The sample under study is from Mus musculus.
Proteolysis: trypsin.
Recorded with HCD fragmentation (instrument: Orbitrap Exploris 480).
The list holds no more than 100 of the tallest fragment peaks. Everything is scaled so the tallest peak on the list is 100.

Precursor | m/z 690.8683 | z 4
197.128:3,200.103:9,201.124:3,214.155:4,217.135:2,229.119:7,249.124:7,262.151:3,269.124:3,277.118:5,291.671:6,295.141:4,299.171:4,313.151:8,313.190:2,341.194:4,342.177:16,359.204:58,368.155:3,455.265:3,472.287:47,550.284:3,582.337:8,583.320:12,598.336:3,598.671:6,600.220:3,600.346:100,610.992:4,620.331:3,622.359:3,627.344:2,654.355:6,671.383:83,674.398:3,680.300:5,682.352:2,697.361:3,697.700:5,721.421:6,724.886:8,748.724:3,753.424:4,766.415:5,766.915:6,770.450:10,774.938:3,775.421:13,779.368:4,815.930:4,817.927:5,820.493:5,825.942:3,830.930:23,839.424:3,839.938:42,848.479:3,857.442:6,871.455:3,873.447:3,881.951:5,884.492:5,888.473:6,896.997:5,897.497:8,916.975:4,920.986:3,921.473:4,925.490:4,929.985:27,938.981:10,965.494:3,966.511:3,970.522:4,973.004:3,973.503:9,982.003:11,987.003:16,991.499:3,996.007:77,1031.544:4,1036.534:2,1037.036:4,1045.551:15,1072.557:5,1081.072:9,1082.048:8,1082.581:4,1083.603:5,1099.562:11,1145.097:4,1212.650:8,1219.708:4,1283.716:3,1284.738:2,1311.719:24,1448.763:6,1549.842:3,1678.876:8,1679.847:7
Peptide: LDLERETIELVHTEPTNVAQLPSR [very strong]
Elemental formula: C119H198N34O41; Monoisotopic mass: 2759.4454 Da; Mass error: -0.5 ppm; Explained intensity: 80%; Bonds covered: 18 of 23; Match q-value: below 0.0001; Observed mass: 2759.444 Da; Residues the ladder does not order: L1-D2, L3-R5, E6-T7, S23-R24
Assigned peaks:
y5	600.346
y6	671.383
b17++	996.007
y3	359.204
y4	472.287
b14++	839.938
b16-H2O++	929.985
b11	1311.719
b14-H2O++	830.930
b17-H2O++	987.003
y3-NH3	342.177
b18++	1045.551
b13++	775.421
y5-NH3	583.320
b9	1099.562
y7	770.450
b16++	938.981
b19++	1081.072
internal AQ	200.103
b12++	724.886
internal PTN	313.151
b14	1678.876
b10	1212.650
y5-H2O	582.337
b2	229.119
b7	857.442
y5-H2O++	291.671
b12	1448.763
b15++	888.473
y6-NH3	654.355
b13-NH3++	766.915
b13-H2O++	766.415
y8	884.492
b19-NH3++	1072.557
b18+++ 13C	697.700
b20++	1145.097
b8	970.522
y10	1082.581
internal VAQ	299.171
y7-NH3	753.424
internal PTN-H2O	295.141
b18-NH3++	1037.036
y3-H2O	341.194
internal HTE	368.155
a11	1283.716
b9++	550.284
b13	1549.842
b7-H2O	839.424
y2	262.151
b18+++	697.361
a2	201.124
y4-NH3	455.265
internal AQL	313.190
b5	627.344
b18-H2O++	1036.534
Probable second peptide in the scan: FEPFSNKGQTLVVQFTVK (3+), giving b2 277.118, y5 622.359, y6 721.421, y7 820.493, y11 1219.708